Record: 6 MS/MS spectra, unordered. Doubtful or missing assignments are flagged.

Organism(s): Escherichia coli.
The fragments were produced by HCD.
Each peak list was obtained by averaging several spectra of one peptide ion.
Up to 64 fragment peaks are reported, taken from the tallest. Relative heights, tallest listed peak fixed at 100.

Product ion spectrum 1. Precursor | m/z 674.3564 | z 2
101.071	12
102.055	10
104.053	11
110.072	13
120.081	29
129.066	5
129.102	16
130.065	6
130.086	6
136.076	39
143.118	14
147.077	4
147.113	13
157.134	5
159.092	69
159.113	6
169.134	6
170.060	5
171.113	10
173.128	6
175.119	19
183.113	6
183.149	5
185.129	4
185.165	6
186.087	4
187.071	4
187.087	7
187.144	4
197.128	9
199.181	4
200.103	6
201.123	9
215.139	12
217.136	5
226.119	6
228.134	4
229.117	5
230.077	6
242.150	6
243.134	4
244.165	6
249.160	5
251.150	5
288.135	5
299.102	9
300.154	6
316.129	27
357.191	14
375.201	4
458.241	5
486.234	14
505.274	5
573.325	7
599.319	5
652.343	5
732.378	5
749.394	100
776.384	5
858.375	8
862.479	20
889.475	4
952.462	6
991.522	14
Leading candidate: GLWELPFGTTAR (secure, 99%)
Molecular formula: C63H94N16O17
Bond coverage: 7 of 11
What each peak is: y1 175.12, y5 505.27, y6 652.34, y7 749.39, y7(2+) 375.20, y8 862.48, y9 991.52, b2 171.11, b3 357.19, b4 486.23, b5 599.32, a2 143.12, a4 458.24, internal EL-CO 215.14, internal EL 243.13, internal WE-CO 288.14, internal WE 316.13, Imm-E 102.06, Imm-F 120.08, Imm-W 159.09

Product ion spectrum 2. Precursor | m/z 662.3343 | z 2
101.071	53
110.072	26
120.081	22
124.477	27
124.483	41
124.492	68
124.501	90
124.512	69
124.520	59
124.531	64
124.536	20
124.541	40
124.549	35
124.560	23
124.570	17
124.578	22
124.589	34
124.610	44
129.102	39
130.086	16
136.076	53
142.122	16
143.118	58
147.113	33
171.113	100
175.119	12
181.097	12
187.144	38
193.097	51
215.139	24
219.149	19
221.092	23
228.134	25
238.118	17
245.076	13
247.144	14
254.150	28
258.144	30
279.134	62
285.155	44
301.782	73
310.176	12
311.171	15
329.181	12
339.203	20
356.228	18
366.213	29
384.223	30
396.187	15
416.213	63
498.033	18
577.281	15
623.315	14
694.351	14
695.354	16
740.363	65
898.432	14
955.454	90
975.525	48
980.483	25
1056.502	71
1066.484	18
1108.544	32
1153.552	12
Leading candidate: GLPTGGTPMTTYK (secure, 99%)
Molecular formula: C58H94N14O19S
Bond coverage: 7 of 12
What each peak is: y1 147.11, y2 310.18, y6 740.36, y8 898.43, y9 955.45, y10 1056.50, y11 1153.55, y11(2+) 577.28, b2 171.11, y1-H2O 129.10, y1-NH3 130.09, a2 143.12, Imm-Y 136.08

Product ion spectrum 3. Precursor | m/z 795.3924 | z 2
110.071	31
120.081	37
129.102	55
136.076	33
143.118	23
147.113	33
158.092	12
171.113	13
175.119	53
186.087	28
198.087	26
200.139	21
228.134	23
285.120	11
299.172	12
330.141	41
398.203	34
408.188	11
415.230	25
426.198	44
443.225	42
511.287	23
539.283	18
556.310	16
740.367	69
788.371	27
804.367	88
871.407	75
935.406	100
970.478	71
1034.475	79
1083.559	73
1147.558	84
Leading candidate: GSANILVMPNM[+15.9949]EAAR (favoured, 75%); else GSANILVM[+15.9949]PNMEAAR (outside chance, 15%)
What each peak is (first sequence): y1 175.12, y7 804.37, y8 935.41, y9 1034.48, y10 1147.56, b4 330.14, b5 443.23, b6 556.31, y1-NH3 158.09, y7-CH4SO 740.37, y8-CH4SO 871.41, y9-CH4SO 970.48, y10-CH4SO 1083.56, b3-H2O 198.09, b5-NH3 426.20, b6-NH3 539.28, a5 415.23, internal AN 186.09, internal NI-CO 200.14, internal NI 228.13, internal ANI 299.17

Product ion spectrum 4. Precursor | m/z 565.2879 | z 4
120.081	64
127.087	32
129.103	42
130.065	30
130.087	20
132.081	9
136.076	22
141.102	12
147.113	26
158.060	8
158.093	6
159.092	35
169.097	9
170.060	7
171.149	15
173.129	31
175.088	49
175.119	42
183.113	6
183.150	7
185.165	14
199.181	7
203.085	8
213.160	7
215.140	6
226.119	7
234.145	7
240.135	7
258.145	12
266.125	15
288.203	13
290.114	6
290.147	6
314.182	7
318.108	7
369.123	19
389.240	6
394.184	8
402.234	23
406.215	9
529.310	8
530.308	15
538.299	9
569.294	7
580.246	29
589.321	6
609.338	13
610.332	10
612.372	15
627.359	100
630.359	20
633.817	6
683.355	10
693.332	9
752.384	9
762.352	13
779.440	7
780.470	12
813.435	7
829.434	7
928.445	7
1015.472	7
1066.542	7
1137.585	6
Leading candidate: HQQADLSLVEAADKYAELEK (secure, 99%)
Molecular formula: C98H156N26O35
Bond coverage: 12 of 19
What each peak is: y1 147.11, y3 389.24, y5 589.32, y6 752.38, y9 1066.54, y10 1137.59, y10(2+) 569.29, y11(2+) 633.82, y12(2+) 683.36, b2 266.13, b3 394.18, b5 580.25, b6 693.33, y1-H2O 129.10, y1-NH3 130.09, y2-H2O 258.15, b7-H2O 762.35, Imm-Y 136.08

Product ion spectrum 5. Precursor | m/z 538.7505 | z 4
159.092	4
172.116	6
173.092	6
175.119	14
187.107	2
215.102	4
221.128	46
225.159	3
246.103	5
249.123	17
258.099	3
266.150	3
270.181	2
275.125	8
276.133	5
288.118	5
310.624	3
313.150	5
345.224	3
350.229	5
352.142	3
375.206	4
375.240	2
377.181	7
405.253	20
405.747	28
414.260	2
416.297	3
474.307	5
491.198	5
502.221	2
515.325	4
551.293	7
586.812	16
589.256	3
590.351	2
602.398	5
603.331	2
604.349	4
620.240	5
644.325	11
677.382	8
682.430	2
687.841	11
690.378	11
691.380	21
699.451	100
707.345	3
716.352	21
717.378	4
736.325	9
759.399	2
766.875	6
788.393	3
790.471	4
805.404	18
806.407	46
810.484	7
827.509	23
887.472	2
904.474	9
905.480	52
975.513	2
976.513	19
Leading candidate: HHTDETGSDAWREDGLVAR (secure, 99%)
Molecular formula: C89H134N30O33
Bond coverage: 12 of 18
What each peak is: y1 175.12, y3 345.22, y5 515.33, y7 759.40, y9(2+) 551.29, y10(2+) 586.81, y11(2+) 644.33, y12(2+) 687.84, y13(2+) 716.35, y14(2+) 766.88, b2 275.13, b4 491.20, b4(2+) 246.10, b5 620.24, b5(2+) 310.62, y13-H2O(2+) 707.35, b6-H2O(2+) 352.14, Imm-W 159.09

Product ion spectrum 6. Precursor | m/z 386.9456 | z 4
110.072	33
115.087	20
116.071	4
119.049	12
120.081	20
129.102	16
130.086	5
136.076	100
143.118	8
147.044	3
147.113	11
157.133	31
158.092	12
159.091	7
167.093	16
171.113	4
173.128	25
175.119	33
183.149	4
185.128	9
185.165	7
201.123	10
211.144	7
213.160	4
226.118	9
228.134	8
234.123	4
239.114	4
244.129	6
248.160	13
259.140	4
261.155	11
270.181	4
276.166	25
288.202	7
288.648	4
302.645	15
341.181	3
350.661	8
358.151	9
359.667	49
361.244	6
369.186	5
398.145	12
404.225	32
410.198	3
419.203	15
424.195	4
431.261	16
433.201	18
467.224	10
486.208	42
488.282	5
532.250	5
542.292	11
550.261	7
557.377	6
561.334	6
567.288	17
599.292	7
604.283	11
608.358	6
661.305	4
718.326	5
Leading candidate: HTEVHNFIYQTR (secure, 99%)
Molecular formula: C69H101N21O20
Bond coverage: 9 of 11
What each peak is: y1 175.12, y2 276.17, y3 404.23, y4 567.29, b2 239.11, b4 467.22, b5 604.28, b5(2+) 302.65, b6 718.33, b6(2+) 359.67, b7(2+) 433.20, y1-NH3 158.09, y2-NH3 259.14, y4-NH3 550.26, b6-H2O(2+) 350.66, b7-H2O(2+) 424.20, internal FI 261.16, Imm-H 110.07, Imm-F 120.08, Imm-Y 136.08